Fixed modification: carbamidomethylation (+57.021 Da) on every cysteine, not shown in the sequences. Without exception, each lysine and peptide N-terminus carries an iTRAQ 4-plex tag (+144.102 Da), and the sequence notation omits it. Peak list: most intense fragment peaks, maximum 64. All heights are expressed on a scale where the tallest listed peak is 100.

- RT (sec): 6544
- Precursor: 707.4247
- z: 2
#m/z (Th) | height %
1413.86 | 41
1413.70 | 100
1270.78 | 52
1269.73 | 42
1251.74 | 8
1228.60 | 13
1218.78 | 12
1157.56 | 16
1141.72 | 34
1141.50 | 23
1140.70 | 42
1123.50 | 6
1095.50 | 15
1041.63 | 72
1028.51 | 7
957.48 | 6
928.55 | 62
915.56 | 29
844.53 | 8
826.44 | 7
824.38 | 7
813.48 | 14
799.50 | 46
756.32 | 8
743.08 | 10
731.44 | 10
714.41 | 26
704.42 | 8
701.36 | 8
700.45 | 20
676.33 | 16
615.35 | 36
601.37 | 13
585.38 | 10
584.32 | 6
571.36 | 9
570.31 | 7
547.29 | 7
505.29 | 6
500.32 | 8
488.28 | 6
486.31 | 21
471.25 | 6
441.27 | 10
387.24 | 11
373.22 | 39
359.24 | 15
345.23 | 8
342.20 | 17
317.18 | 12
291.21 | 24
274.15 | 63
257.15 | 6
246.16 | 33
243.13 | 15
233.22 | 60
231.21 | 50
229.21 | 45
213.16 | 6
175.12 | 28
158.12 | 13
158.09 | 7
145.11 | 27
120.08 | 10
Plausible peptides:
- EVLEVVLELAR | very strong, 99%
Modifications: only the fixed ones | Elemental formula: C61[13C]3H112N15[15N]O19 | Error: -0.9 ppm | Bond coverage: 10 of 10 | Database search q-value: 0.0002 | Precursor neutral mass: 1412.835 Da | Order not fixed by the main ion series: none
Assigned peaks:
* 145.11 = whole tag
* 158.09 = y1-NH3
* 175.12 = y1
* 246.16 = y2
* 274.15 = b1
* 342.20 = int VLE
* 345.23 = a2
* 359.24 = y3
* 373.22 = b2
* 441.27 = int VLEV
* 486.31 = b3
* 488.28 = y4
* 601.37 = y5
* 615.35 = b4
* 714.41 = b5
* 799.50 = y7
* 813.48 = b6
* 928.55 = y8
* 1041.63 = y9
* 1140.70 = y10

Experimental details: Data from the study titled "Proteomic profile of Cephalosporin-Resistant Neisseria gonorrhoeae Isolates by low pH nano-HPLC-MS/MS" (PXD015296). Origin (species): Neisseria gonorrhoeae. Conditions of this sample: material: cells; medium: GC agar; time: 20 h growth; extract: whole-cell lysate, tryptic peptides; itraq channels: reference strain ATCC 49226 (114) and three cephalosporin-resistant clinical isolates (115, 116, 117). The proteins underwent trypsin digestion. The measurements were made on Q Exactive.